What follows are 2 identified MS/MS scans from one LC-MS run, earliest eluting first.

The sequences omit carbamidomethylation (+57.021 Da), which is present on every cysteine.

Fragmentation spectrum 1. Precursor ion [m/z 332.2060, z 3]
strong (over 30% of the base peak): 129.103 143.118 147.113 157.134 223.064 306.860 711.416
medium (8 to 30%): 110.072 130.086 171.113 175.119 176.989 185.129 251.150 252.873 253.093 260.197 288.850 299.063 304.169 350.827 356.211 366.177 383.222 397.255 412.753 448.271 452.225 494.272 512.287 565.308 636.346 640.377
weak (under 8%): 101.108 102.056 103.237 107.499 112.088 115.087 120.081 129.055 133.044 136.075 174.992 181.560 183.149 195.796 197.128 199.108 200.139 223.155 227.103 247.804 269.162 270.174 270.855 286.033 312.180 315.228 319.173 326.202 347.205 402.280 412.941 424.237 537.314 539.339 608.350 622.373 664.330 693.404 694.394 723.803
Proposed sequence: VALAKDHLK [99%]
Identified fragments: y1-H2O (129.103), y6 (711.416), a2 (143.118), y1 (147.113), y5 (640.377), y1-NH3 (130.086), y6(2+) (356.211), imm. H (110.072), b2 (171.113), y8(2+) (448.271), y3 (397.255), y7(2+) (412.753), y4 (512.287), internal-DHL (366.177), y2 (260.197), internal-AKDH (452.225), y4-H2O (494.272), y6-H2O (693.404), y5-NH3(2+) (312.180), y6-H2O(2+) (347.205), y6-NH3 (694.394), imm. K (101.108), parent-H2O(3+) (326.202), y5-H2O (622.373)

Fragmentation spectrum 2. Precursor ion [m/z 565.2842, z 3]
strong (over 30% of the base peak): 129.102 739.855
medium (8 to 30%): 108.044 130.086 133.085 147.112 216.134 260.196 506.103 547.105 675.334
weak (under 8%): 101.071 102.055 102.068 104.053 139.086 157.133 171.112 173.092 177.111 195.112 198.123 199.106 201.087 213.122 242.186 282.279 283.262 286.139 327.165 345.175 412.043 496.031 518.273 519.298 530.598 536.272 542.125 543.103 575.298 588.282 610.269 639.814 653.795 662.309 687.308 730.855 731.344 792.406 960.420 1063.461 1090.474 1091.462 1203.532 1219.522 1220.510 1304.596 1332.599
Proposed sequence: SKEAENSRLCMQIK [99%]
Identified fragments: y1-H2O (129.102), y12(2+) (739.855), y11(2+) (675.334), y1 (147.112), b2 (216.134), y1-NH3 (130.086), y2 (260.196), y12-H2O(2+) (730.855), y12-NH3(2+) (731.344), b3 (345.175), imm. Q (101.071), b2-H2O (198.123), y10(2+) (639.814), imm. M (104.053), y9(2+) (575.298), b3-H2O (327.165), y13(3+) (536.272), b2-NH3 (199.106), imm. E (102.055), y2-H2O (242.186), y6 (792.406), b3(2+) (173.092), y4 (519.298), y8(2+) (518.273), b11(2+) (653.795)

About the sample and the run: Biological source: Homo sapiens. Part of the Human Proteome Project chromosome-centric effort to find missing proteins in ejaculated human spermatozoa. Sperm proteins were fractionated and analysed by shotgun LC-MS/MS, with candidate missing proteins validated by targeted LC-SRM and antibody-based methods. Cleavage enzyme: trypsin. Ions fragmented via HCD.